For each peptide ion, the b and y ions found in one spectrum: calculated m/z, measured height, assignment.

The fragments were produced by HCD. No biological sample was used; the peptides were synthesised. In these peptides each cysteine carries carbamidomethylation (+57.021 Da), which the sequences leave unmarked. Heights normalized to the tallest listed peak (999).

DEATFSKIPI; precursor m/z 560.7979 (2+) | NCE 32
[132.102,30] y1
[229.155,999] y2
[245.077,529] b2
[316.114,150] b3
[342.239,30] y3
[352.721,10] y6(2+)
[417.162,90] b4
[470.334,20] y4
[557.366,50] y5
[564.230,30] b5
[651.262,60] b6
[704.434,30] y6
[779.357,40] b7
[805.482,20] y7
[892.441,230] b8

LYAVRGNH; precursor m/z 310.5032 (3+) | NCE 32
[156.077,999] y1
[270.120,60] y2
[291.659,40] y5(2+)
[327.141,120] y3
[327.178,280] y6(2+)
[408.709,90] y7(2+)
[483.242,140] y4
[582.311,360] y5
[653.348,629] y6

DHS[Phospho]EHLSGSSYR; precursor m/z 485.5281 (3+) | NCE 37
[175.119,160] y1
[253.093,280] b2
[338.182,50] y2
[343.600,140] b5(2+)
[420.091,30] b3
[425.214,70] y3
[453.725,30] y8(2+)
[512.246,90] y4
[549.134,50] b4
[569.268,400] y5
[656.300,999] y6
[686.193,60] b5
[769.384,190] y7